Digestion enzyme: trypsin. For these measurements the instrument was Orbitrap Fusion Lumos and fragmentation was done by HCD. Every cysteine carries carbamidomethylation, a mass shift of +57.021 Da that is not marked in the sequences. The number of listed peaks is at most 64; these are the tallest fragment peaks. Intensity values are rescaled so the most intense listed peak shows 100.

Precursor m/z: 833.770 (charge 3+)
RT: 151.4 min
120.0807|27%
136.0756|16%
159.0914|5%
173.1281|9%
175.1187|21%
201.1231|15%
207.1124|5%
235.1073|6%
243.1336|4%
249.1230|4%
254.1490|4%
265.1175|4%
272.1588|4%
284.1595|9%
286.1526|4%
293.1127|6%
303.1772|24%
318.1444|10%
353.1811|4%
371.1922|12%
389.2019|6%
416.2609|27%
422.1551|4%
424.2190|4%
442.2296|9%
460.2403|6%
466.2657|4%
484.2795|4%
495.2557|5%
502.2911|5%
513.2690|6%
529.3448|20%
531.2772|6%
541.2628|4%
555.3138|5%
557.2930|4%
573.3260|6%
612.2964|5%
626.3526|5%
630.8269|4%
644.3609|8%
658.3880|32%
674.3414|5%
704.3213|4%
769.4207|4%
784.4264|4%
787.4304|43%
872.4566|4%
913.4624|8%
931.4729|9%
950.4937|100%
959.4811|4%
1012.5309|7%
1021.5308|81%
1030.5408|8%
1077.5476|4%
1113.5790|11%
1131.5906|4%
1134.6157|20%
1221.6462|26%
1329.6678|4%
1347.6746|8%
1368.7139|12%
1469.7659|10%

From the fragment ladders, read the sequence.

Taking the precursor at m/z 833.770 with its charge of 3+, we get a neutral mass of 2498.288 Da.

y ladder from the C-terminus, baseline water + proton = 19.018:
y1 175.1187: +156.1009 = R
y2 303.1772: +128.0585 = Q
y3 416.2609: +113.0837 = L/I
y4 529.3448: +113.0839 = L/I
y5 658.3880: +129.0432 = E
y6 787.4304: +129.0424 = E
y7 950.4937: +163.0633 = Y
y8 1021.5308: +71.0371 = A
y9 1134.6157: +113.0849 = L/I
y10 1221.6462: +87.0305 = S
y11 1368.7139: +147.0677 = F
y12 1469.7659: +101.0520 = T
Delta (MH+ - last y): 1029.53 = an open gap

b series, reading in from the N-terminus, initial value a proton (1.007):
b2 201.1231: +200.1158 = a gap, perhaps L/I + S, or T + V
b4 389.2019: +188.0788 = a gap, perhaps G + M, or S + T
b5 502.2911: +113.0892 = L/I
b6 573.3260: +71.0349 = A
b7 644.3609: +71.0349 = A
b? 931.4729: +287.1120 = a gap, perhaps T + W
b? 1030.5408: +99.0679 = V
b? 1131.5906: +101.0498 = T

Together the steps give <200.1158><188.0788>LAA<287.1120>VTFSLAYEELLQR, with each open stretch written as its mass. Read L as L or I.

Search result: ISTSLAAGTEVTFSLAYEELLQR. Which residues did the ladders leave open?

200.1158: IS, 200.116 by calculation
188.0788: TS, 188.080 by calculation
287.1120: GTE, 287.112 by calculation
The peptide's calculated mass is 2498.290 Da.

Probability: 99%
Peak labels:
  120.0807 immonium F
  136.0756 immonium Y
  173.1281 a2
  175.1187 y1
  201.1231 b2
  207.1124 FS-CO internal
  235.1073 FS internal
  243.1336 EL internal
  249.1230 TF internal
  254.1490 SLA-H2O internal
  265.1175 YE-CO internal
  272.1588 SLA internal
  284.1595 b3-H2O
  286.1526 y2-NH3
  293.1127 YE internal
  303.1772 y2
  371.1922 b4-H2O
  389.2019 b4
  416.2609 y3
  422.1551 YEE internal
  484.2795 b5-H2O
  502.2911 b5
  529.3448 y4
  555.3138 b6-H2O
  573.3260 b6
  626.3526 b7-H2O
  644.3609 b7
  658.3880 y5
  769.4207 y6-H2O
  784.4264 b9-H2O
  787.4304 y6
  913.4624 b10-H2O
  931.4729 b10
  950.4937 y7
  1012.5309 b11-H2O
  1021.5308 y8
  1030.5408 b11
  1113.5790 b12-H2O
  1131.5906 b12
  1134.6157 y9
  1221.6462 y10
  1347.6746 b14-H2O
  1368.7139 y11
  1469.7659 y12